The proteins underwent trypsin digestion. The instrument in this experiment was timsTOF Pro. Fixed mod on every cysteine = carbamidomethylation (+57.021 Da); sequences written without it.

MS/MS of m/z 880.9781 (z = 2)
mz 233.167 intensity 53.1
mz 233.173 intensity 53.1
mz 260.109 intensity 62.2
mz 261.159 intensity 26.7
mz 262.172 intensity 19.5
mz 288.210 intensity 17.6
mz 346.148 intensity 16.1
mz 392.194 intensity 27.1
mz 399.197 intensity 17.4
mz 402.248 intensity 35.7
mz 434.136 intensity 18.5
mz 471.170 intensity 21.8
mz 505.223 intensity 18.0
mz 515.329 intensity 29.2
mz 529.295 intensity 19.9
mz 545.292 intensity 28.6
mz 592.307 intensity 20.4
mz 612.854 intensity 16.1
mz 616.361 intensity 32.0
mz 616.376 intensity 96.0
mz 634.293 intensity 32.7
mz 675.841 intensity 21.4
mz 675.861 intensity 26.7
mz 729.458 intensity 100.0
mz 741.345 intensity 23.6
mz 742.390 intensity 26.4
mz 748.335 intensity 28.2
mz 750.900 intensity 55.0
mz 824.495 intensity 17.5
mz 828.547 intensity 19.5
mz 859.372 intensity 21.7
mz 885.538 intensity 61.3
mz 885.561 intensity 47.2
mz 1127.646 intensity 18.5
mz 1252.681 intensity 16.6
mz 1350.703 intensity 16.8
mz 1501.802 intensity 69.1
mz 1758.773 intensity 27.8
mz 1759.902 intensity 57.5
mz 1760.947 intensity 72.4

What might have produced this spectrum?
  FLMQNNQGVLTLNIR | 99%

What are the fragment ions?
| m/z | ion |
|---|---|
| 402.248 | y3 |
| 515.329 | y4 |
| 616.376 | y5 |
| 729.458 | y6 |
| 885.561 | y8 |
| 1127.646 | y10 |
| 750.900 | y13²⁺ |
| 261.159 | b2 |
| 392.194 | b3 |
| 634.293 | b5 |
| 748.335 | b6 |
| 742.390 | y13-NH3²⁺ |
| 859.372 | b7-NH3 |
| 233.167 | a2 |
| 1760.947 | prec |
| 399.197 | int(NQGV) |